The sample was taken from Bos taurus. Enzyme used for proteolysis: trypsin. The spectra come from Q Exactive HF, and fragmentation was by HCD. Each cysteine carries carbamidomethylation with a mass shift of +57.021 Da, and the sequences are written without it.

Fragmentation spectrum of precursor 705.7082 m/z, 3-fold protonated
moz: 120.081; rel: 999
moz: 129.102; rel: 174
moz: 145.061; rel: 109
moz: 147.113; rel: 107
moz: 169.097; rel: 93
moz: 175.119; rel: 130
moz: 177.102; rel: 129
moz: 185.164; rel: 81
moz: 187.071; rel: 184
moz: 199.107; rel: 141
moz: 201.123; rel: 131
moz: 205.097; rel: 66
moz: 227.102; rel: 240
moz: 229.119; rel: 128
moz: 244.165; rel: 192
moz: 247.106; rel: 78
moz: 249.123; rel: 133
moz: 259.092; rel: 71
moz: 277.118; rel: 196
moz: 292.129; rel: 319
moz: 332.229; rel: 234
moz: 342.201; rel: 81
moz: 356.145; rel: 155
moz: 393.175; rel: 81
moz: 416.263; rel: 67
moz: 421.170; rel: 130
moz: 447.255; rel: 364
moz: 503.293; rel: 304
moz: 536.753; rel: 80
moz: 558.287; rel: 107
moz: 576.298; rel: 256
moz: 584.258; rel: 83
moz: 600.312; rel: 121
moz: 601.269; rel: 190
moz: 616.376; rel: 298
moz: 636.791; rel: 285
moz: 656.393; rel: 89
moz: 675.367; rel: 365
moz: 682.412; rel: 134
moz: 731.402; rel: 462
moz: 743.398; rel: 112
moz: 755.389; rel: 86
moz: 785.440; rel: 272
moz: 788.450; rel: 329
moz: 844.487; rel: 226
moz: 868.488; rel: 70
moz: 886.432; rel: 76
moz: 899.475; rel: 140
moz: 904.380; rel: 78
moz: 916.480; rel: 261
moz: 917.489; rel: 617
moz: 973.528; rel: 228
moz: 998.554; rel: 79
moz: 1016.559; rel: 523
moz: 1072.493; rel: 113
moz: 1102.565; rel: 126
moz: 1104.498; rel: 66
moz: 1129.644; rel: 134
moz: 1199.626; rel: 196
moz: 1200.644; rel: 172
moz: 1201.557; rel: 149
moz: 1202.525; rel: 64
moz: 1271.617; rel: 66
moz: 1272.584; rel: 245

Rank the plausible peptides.
KLDVSIEMPEELDISQLR [confident]

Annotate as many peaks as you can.
y1 = 175.12, y3 = 416.26, y4 = 503.29, y5 = 616.38, y6 = 731.40, y7 = 844.49, y8 = 973.53, y9 = 1102.57, y10 = 1199.63, y10++ = 600.31, b6 = 656.39, b7 = 785.44, b8 = 916.48, b11 = 1271.62, LDI internal = 342.20, PEE internal = 356.15, PEELD internal = 584.26

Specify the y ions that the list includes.
y1, y3, y4, y5, y6, y7, y8, y9 and y10.

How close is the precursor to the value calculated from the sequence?
From the calculated m/z, 705.7049, an error of +4.7 ppm follows.

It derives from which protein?
Ubiquitin carboxyl-terminal hydrolase (USP5, F1N3P2), residues 586 to 603.